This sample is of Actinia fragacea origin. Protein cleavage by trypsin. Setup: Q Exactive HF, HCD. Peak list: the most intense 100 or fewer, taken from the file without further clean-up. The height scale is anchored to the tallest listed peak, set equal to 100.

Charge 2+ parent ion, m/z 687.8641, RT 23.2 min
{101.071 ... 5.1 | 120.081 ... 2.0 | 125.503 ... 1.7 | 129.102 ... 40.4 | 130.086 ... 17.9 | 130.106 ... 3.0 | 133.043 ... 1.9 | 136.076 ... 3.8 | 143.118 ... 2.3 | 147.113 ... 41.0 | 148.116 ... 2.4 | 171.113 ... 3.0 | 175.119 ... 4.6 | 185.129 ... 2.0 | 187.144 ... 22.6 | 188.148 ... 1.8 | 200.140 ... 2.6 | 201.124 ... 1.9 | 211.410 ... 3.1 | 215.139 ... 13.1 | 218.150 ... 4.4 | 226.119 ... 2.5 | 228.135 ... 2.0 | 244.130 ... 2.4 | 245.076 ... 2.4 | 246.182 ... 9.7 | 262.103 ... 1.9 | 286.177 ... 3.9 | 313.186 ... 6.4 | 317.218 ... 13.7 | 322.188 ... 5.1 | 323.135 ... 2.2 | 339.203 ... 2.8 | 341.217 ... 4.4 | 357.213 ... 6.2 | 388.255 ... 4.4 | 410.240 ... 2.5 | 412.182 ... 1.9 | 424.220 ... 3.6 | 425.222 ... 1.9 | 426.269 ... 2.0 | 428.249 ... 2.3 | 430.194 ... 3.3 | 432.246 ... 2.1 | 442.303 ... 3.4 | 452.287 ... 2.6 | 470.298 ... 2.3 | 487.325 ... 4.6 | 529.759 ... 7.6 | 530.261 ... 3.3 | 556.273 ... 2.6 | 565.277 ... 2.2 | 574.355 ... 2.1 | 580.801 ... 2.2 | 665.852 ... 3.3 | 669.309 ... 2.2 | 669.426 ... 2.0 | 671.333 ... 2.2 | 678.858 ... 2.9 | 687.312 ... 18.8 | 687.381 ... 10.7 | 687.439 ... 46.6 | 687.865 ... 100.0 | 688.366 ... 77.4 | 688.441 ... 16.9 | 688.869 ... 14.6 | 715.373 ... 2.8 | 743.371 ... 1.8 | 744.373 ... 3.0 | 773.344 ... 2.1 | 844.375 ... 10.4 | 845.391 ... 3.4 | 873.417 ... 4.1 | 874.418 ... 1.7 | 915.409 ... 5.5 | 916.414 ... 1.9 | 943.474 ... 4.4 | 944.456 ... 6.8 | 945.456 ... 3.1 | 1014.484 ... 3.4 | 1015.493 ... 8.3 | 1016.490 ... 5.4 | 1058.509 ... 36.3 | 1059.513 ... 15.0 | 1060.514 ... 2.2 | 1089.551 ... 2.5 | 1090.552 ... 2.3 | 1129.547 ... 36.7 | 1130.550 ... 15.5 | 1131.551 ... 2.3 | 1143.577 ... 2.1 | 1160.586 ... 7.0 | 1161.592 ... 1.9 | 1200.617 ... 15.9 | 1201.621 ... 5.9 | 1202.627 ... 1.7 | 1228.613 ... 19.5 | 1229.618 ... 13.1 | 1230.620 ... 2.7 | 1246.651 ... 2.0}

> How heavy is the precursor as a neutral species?
(m/z − 1.00728) × 2 = 1373.714 Da.

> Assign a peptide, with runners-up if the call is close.
ALTSARDEVDAVK
How sure: 98%
Could also be: none

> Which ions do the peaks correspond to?
687.865 is precursor++, 688.366 is precursor++ iso1, 147.113 is y1, 129.102 is y1-H2O, 1129.547 is b11, 1058.509 is b10, 187.144 is LT-CO internal, 1228.613 is b12, 130.086 is y1-NH3, 1200.617 is a12, 1130.550 is b11 iso1, 1059.513 is b10 iso1, 688.869 is precursor++ iso2, 317.218 is y3, 1229.618 is b12 iso1, 215.139 is LT internal, 687.381 is a7, 246.182 is y2, 529.759 is b10++, 1201.621 is a12 iso1, 943.474 is b9, 286.177 is b3, 530.261 is b10++ iso1, 171.113 is AV internal, 130.106 is y1-H2O iso1, 678.858 is precursor-H2O++, 715.373 is b7, 1230.620 is b12 iso2, 556.273 is b11-H2O++, 1089.551 is y10, 148.116 is y1 iso1, 245.076 is DE internal, 143.118 is AV-CO internal, 1090.552 is y10 iso1, 1131.551 is b11 iso2, 565.277 is b11++, 1060.514 is b10 iso2, 432.246 is y4, 185.129 is b2, 188.148 is LT-CO internal iso1, 1202.627 is a12 iso2

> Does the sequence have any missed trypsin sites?
1 skipped, after R6.

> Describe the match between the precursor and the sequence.
The error is -1.0 ppm relative to the theoretical m/z of 687.8648.

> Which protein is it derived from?
Rootletin-like isoform X1 (LOC116290534, A0A6P8HCS5, Actinia tenebrosa), residues 615 to 627.